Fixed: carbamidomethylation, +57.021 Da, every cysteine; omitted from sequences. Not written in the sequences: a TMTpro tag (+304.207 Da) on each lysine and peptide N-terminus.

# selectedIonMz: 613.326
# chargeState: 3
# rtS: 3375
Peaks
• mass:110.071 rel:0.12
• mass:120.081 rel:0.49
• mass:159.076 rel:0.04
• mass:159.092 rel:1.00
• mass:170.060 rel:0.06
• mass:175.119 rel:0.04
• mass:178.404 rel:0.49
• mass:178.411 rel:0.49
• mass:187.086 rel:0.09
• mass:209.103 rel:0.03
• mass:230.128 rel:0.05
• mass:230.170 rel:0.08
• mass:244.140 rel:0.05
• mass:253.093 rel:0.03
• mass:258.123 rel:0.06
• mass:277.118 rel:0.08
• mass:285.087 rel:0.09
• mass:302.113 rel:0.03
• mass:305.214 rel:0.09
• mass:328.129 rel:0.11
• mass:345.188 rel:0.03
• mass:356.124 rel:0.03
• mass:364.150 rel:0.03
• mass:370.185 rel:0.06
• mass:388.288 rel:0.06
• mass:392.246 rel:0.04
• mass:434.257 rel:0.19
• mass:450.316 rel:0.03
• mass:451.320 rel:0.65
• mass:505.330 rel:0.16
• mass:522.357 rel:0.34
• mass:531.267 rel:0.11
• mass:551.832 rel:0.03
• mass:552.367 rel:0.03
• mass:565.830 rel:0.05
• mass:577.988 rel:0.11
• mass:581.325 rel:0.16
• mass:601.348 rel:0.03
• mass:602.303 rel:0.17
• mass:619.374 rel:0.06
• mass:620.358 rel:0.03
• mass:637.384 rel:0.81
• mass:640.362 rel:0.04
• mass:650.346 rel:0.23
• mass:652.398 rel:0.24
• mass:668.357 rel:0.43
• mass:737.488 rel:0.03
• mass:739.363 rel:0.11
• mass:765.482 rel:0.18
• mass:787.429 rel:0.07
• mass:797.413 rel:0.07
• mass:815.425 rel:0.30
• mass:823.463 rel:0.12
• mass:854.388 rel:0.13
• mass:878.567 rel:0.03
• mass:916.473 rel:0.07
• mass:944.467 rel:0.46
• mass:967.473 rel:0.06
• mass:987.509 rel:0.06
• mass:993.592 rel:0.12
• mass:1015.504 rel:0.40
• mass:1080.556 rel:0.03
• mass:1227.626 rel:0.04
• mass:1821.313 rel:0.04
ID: EFSFEAWN[Deamidated]AK [0.99]
Share of listed intensity explained: 65%
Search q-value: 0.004
Species: Homo sapiens
Precursor neutral mass: 1836.956 Da
Interpreted peaks: immonium W = 159.092, y3 = 637.384, y1 = 451.320, immonium F = 120.081, b5 = 944.467, b3 = 668.357, b6 = 1015.504, y2 = 522.357, b4 = 815.425, b3-H2O = 650.346, b1 = 434.257, y2-NH3 = 505.330, b2 = 581.325, y4 = 823.463, whole tag = 305.214, int FE = 277.118, a4 = 787.429, b4-H2O = 797.413, a5 = 916.473, y3-H2O = 619.374, int AW = 258.123, a6 = 987.509, int AW-CO = 230.128, a3 = 640.362, y3-NH3 = 620.358, int WN[Deamidated] = 302.113, int SFE = 364.150

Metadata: The biological material was derived from Homo sapiens. The protein sample was treated with trypsin for digestion. The instrument in this experiment was Orbitrap Fusion Lumos; ions were fragmented by HCD.